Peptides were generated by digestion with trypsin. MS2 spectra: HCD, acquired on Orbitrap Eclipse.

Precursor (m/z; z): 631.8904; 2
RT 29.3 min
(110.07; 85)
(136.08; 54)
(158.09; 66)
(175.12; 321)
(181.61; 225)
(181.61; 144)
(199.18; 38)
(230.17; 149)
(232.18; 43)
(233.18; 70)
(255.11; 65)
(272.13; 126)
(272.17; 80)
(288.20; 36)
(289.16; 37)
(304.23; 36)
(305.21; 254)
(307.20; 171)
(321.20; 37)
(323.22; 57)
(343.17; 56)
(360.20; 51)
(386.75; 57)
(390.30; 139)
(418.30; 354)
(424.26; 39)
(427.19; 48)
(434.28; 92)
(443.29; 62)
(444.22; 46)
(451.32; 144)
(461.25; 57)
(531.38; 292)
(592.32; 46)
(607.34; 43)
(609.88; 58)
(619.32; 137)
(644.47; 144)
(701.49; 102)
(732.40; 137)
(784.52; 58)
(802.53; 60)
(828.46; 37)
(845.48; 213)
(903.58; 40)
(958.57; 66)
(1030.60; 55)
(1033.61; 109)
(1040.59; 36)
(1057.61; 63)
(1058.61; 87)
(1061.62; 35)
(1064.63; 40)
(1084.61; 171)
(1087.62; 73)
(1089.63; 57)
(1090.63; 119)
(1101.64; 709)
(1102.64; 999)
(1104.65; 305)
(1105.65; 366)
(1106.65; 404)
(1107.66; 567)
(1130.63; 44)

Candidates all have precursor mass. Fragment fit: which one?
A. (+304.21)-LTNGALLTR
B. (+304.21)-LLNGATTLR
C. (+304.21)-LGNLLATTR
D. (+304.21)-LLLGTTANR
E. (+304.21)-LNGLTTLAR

Choice D, (+304.21)-LLLGTTANR. Ion types: b and y; matched: 3 for A, 6 for B, 3 for C, 13 for D and 3 for E.

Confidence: very high, 99%
Fragment annotation:
158.09  y1-NH3+
175.12  y1+
272.13  y2-NH3+
289.16  y2+
305.21  whole tag
343.17  y3-NH3+
360.20  y3+
390.30  a1+
418.30  b1+
444.22  y4-NH3+
461.25  y4+
531.38  b2+
619.32  y6+
644.47  b3+
701.49  b4+
732.40  y7+
784.52  b5-H2O+
802.53  b5+
828.46  y8-NH3+
845.48  y8+
903.58  b6+